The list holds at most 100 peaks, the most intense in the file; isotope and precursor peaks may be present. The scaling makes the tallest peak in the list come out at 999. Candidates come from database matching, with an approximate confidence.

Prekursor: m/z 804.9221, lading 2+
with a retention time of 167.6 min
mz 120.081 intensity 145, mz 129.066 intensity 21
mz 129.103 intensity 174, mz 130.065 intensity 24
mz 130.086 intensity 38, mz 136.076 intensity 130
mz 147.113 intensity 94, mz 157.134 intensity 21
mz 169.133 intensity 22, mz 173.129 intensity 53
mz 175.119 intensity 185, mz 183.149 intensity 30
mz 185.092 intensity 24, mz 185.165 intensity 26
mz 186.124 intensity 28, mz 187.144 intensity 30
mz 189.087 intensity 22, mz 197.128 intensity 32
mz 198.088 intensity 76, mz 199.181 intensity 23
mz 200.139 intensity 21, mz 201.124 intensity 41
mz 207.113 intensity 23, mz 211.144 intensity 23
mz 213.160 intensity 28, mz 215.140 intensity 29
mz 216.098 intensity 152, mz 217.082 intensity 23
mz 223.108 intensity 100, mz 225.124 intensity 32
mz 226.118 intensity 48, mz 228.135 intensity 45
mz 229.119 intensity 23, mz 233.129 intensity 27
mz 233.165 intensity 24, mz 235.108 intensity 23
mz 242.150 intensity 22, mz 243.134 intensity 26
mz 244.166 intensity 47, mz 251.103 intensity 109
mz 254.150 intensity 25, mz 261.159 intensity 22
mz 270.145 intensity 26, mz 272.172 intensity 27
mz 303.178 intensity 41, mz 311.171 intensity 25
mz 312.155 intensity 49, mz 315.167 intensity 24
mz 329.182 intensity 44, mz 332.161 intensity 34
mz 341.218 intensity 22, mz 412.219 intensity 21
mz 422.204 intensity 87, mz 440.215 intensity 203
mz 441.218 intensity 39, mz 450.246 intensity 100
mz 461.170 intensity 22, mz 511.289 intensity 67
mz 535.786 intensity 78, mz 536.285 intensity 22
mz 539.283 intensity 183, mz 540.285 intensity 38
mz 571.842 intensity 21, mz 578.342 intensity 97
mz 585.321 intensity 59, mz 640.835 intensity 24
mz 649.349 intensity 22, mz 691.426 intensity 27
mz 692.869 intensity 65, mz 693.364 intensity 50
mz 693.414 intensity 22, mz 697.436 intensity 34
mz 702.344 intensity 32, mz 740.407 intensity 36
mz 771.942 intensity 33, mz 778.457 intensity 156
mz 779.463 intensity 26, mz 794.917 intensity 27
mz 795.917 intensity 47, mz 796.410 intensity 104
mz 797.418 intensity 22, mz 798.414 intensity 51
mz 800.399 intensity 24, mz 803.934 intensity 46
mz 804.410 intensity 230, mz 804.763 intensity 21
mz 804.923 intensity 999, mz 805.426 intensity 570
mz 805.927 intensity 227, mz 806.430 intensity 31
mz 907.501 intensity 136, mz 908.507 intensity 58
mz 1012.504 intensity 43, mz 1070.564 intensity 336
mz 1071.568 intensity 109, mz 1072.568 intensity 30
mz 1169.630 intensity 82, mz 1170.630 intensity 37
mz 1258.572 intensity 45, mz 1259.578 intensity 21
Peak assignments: 175.119 (y1), 303.178 (y2), 450.246 (y3), 578.342 (y4), 691.426 (y5), 778.457 (y6), 907.501 (y7), 1070.564 (y8), 535.786 (y8 2+), 1169.630 (y9), 585.321 (y9 2+), 649.349 (y10 2+), 692.869 (y11 2+), 225.124 (b2), 312.155 (b3), 440.215 (b4), 539.283 (b5), 702.344 (b6), 640.835 (y10-NH3 2+), 740.407 (y12-H2O 2+), 207.113 (b2-H2O), 422.204 (b4-H2O), 197.128 (a2), 412.219 (a4), 511.289 (a5), 795.917 (precursor-H2O 2+), 796.410 (precursor-NH3 2+), 804.923 (precursor 2+), 173.129 (internal IS-CO), 189.087 (internal ES-CO), 198.088 (internal SQ-H2O), 200.139 (internal QV-CO), 201.124 (internal IS), 216.098 (internal SQ), 217.082 (internal ES), 228.135 (internal QV), 311.171 (internal ISQ-H2O), 315.167 (internal SQV), 329.182 (internal ISQ), 120.081 (F immonium), 136.076 (Y immonium), 441.218 (b4 isotope), 536.285 (y8 2+ isotope), 540.285 (b5 isotope), 779.463 (y6 isotope), 805.426 (precursor 2+ isotope), 805.927 (precursor 2+ 2nd isotope), 806.430 (precursor 2+ 3rd isotope), 908.507 (y7 isotope), 1071.568 (y8 isotope), 1072.568 (y8 2nd isotope), 1170.630 (y9 isotope)
Candidates:
- [Gln->pyro-Glu]-QISQVYESIKFQR: 0.99
Mods: cyclisation to pyroglutamate on the N-terminus; Precursor mass error: -0.7 ppm; Share of listed intensity explained: 73%; Bonds covered: 11 of 12; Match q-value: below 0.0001; Protein: Eukaryotic translation initiation factor 3 subunit A (eIF3a, Q9VN25); Position in protein: 445-457; Precursor neutral mass: 1607.830 Da; Order not fixed by the main ion series: Q1-I2

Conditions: Organism of origin: Drosophila melanogaster. The sample: strain: S2R+; material: cells; genotype: control knockdown (lacZ dsRNA). The enzyme used for digestion was trypsin. Measured on Q Exactive Plus (HCD).